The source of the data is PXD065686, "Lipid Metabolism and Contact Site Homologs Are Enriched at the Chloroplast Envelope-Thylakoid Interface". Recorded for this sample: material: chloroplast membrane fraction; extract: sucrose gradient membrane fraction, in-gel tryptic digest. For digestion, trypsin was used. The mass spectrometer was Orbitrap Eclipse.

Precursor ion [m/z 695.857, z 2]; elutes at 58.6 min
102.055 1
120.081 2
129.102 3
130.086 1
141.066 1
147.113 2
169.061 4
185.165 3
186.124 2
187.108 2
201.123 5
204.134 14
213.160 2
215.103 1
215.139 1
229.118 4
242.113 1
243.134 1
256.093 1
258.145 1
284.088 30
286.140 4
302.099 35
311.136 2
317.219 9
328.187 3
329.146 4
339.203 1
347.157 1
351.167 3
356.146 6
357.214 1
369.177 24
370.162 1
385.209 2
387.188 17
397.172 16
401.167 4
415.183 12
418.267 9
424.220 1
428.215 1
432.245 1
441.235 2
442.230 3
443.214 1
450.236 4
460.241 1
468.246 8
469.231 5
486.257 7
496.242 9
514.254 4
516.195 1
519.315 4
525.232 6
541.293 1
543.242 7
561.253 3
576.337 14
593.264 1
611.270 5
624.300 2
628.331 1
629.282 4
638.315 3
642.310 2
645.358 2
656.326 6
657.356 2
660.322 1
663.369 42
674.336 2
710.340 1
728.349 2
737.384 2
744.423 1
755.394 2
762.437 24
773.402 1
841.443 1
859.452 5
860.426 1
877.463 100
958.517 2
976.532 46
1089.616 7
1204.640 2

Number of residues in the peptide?
Residue count: 14.

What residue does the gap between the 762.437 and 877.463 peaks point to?
The two peaks differ by 115.026; this matches aspartate (D), residue mass 115.027.

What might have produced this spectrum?
EGDLVDVSGTTIGK (0.99)

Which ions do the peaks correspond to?
a1: 102.06
y1-H2O: 129.10
y1-NH3: 130.09
y1: 147.11
b2-H2O: 169.06
LV-CO internal: 185.17
y2-H2O: 186.12
y2-NH3: 187.11
DL-CO internal: 201.12
y2: 204.13
LV internal: 213.16
VD internal: 215.10
TI internal: 215.14
DL internal: 229.12
b3-H2O: 284.09
GDL internal: 286.14
b3: 302.10
y3: 317.22
DLV internal: 328.19
SGTT internal: 347.16
GDLV internal: 385.21
a4: 387.19
b4-H2O: 397.17
b4: 415.18
y4: 418.27
DLVD internal: 443.21
a5: 486.26
b5-H2O: 496.24
b5: 514.25
y5: 519.32
y6: 576.34
b6-H2O: 611.27
b6: 629.28
y7-H2O: 645.36
y7: 663.37
b7-H2O: 710.34
b7: 728.35
y8-H2O: 744.42
y8: 762.44
y9-H2O: 859.45
y9: 877.46
y10-H2O: 958.52
y10: 976.53
y11: 1089.62
y12: 1204.64